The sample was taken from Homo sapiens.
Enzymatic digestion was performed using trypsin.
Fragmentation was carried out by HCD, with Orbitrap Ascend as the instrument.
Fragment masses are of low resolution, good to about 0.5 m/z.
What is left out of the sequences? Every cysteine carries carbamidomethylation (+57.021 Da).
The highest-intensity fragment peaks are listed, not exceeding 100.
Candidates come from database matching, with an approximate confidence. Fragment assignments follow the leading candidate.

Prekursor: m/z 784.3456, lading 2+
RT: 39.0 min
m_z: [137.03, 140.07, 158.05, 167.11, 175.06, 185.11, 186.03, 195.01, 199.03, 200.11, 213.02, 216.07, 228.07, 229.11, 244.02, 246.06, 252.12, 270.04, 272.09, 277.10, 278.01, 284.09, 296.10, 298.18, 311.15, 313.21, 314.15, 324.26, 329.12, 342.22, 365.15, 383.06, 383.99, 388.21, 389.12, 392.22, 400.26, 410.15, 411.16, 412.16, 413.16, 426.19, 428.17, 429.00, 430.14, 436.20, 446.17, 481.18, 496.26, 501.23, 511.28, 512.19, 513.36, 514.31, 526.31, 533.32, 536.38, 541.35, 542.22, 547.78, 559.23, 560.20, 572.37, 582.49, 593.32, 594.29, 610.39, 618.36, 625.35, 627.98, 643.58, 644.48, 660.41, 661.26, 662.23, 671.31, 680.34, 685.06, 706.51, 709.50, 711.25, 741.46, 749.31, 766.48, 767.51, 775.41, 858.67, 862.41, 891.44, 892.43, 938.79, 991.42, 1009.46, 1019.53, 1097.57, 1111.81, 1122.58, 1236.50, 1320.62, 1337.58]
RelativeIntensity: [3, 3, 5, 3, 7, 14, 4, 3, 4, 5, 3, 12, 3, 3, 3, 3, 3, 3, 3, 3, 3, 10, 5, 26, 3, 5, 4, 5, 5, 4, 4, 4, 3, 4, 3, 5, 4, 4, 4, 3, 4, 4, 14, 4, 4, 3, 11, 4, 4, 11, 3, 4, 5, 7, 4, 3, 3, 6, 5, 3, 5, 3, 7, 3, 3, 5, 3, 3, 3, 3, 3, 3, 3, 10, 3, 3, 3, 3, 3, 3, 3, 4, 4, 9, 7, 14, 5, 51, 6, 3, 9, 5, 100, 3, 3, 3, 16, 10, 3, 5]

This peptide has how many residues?
The peptide has 13 residues.

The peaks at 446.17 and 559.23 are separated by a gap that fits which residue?
It works out to 113.06, which fits leucine or isoleucine (L/I) (residue mass 113.08).

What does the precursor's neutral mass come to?
Using (m/z − 1.00728) × 2, the mass is 1566.677 Da.

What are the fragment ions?
185.11 -> y1 +R[+10.0083]; 284.09 -> y2 +V; 501.23 -> y4 +GC; 661.26 -> y5 +C; 862.41 -> y7 +SN; 1009.46 -> y8 +F; 1122.58 -> y9 +I; 1236.50 -> y10 +N; 1337.58 -> y11 +T; 446.17 -> b4; 559.23 -> b5 +I; 167.11 -> y1-H2O; 426.19 -> y3-H2O; 991.42 -> y8-H2O; 213.02 -> b2-H2O; 428.17 -> b4-H2O; 429.00 -> b4-H2O 13C; 662.23 -> y5 13C

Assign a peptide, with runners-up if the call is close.
ETTNIFSNCGCVR[+10.0083] (very high, 99%)